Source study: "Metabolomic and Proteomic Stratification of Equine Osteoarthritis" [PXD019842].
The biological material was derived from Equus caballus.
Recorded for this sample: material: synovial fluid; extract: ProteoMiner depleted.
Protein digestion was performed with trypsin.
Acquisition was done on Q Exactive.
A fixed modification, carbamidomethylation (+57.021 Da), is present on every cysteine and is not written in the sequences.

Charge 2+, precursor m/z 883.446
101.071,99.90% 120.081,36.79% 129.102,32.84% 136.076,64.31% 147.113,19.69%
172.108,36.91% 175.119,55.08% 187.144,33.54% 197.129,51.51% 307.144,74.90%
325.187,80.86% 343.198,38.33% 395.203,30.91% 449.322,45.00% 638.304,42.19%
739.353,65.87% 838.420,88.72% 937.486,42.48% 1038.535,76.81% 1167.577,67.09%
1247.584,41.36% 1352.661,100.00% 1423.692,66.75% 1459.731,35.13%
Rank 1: LTQAGQETVVTGWGYR [99%]
Mods: none; Elemental formula: C78H120N22O25; Theoretical neutral mass: 1764.8795 Da; Intensity explained: 76%; Cleavages seen: 10 of 15; From protein: Vitamin K-dependent protein C (PROC, Q28380); Protein positions: 57-72; Neutral mass: 1764.877 Da; Specificity: one end was not made by the enzyme; Stretches of unproven order: L1-Q3, G5-Q6, G12-W13, G14-Y15
Identified fragments:
101.071,99.90% [imm. Q] 120.081,36.79% [none] 129.102,32.84% [none] 136.076,64.31% [imm. Y] 147.113,19.69% [none]
172.108,36.91% [none] 175.119,55.08% [y1] 187.144,33.54% [a2] 197.129,51.51% [b2-H2O] 307.144,74.90% [none]
325.187,80.86% [b3-H2O] 343.198,38.33% [b3] 395.203,30.91% [y3] 449.322,45.00% [none] 638.304,42.19% [y5]
739.353,65.87% [y6] 838.420,88.72% [y7] 937.486,42.48% [y8] 1038.535,76.81% [y9] 1167.577,67.09% [y10]
1247.584,41.36% [none] 1352.661,100.00% [y12] 1423.692,66.75% [y13] 1459.731,35.13% [none]